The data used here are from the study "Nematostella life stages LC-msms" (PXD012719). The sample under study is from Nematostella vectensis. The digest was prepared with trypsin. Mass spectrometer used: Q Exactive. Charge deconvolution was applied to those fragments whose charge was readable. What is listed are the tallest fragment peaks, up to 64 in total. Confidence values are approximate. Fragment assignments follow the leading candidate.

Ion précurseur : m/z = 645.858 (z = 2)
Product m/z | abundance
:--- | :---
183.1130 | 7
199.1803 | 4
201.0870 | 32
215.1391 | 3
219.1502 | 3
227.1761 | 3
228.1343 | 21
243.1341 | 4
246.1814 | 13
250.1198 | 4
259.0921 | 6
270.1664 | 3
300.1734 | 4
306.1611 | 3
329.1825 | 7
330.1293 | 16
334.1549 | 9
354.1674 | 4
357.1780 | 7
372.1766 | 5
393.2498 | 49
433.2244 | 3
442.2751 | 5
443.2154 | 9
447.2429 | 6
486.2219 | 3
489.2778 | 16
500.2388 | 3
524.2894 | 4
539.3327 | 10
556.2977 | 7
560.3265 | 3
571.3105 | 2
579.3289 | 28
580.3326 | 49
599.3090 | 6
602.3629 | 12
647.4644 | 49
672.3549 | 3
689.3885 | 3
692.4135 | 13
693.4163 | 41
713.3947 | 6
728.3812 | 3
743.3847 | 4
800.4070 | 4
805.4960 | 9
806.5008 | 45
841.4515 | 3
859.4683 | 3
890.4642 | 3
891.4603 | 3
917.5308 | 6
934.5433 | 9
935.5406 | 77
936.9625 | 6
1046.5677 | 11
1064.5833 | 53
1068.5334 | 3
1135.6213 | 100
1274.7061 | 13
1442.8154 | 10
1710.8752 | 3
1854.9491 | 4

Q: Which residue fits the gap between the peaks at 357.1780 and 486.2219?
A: The step is 129.0439; glutamate (E) has residue mass 129.0426 and matches it.

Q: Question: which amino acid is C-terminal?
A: Residue: lysine (K).

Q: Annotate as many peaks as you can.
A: [(246.1814, "y2"), (393.2498, "y3"), (579.3289, "y4"), (692.4135, "y5"), (805.4960, "y6"), (934.5433, "y7"), (228.1343, "b3"), (357.1780, "b4"), (486.2219, "b5"), (599.3090, "b6"), (329.1825, "a4"), (571.3105, "a6"), (330.1293, "int AEE"), (354.1674, "int EEL-H2O"), (372.1766, "int EEL"), (433.2244, "int WFV"), (443.2154, "int AEEL"), (447.2429, "int LWF"), (560.3265, "int LLWF")]

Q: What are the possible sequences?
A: GVAEELLWFVK
P(correct): 99%

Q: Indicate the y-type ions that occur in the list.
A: y2, y3, y4, y5, y6 and y7.